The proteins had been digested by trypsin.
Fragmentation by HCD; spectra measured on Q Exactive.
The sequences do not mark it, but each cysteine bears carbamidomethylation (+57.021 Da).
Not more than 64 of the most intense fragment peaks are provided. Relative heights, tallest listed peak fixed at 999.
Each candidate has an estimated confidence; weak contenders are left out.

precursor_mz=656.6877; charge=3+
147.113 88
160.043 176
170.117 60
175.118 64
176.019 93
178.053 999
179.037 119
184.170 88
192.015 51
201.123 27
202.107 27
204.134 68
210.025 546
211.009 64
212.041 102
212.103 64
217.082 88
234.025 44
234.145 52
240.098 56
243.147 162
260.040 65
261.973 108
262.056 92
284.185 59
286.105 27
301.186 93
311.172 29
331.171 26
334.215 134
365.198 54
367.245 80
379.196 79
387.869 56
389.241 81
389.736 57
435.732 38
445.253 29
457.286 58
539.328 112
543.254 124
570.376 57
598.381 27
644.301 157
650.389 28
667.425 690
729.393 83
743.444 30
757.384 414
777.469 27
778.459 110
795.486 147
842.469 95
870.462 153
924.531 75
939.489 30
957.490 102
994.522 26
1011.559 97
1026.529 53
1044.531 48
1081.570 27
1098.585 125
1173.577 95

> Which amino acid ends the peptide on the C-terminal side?
Lysine, i.e. K.

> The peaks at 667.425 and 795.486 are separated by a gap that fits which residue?
A gap of 128.061 fits glutamine (Q), residue mass 128.059.

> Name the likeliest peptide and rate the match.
{"SSRPDTLLSSEQPLRPGK": "99%"}

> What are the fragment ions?
147.11 (y1+), 201.12 (internal LS), 204.13 (y2+), 217.08 (internal DT), 301.19 (y3+), 331.17 (b3+), 334.22 (y6++), 367.25 (internal PLR), 379.20 (b7++), 389.74 (y7-NH3++), 435.73 (b8++), 457.29 (y4+), 543.25 (b5+), 570.38 (y5+), 644.30 (b6+), 650.39 (y6-NH3+), 667.43 (y6+), 729.39 (a7+), 757.38 (b7+), 778.46 (y7-NH3+), 795.49 (y7+), 842.47 (a8+), 870.46 (b8+), 924.53 (y8+), 939.49 (b9-H2O+), 957.49 (b9+), 994.52 (y9-NH3+), 1011.56 (y9+), 1026.53 (b10-H2O+), 1044.53 (b10+), 1081.57 (y10-NH3+), 1098.59 (y10+), 1173.58 (b11+)

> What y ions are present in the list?
y1, y2, y3, y4, y5, y6, y7, y8, y9 and y10.

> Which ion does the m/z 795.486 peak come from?
m/z 795.486, ion y7+, the last 7 residues (QPLRPGK), charge 1+.

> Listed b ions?
b3, b5, b6, b7, b8, b9, b10 and b11.

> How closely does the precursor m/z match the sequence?
The mass error is -1.2 ppm, as the calculated m/z is 656.6885.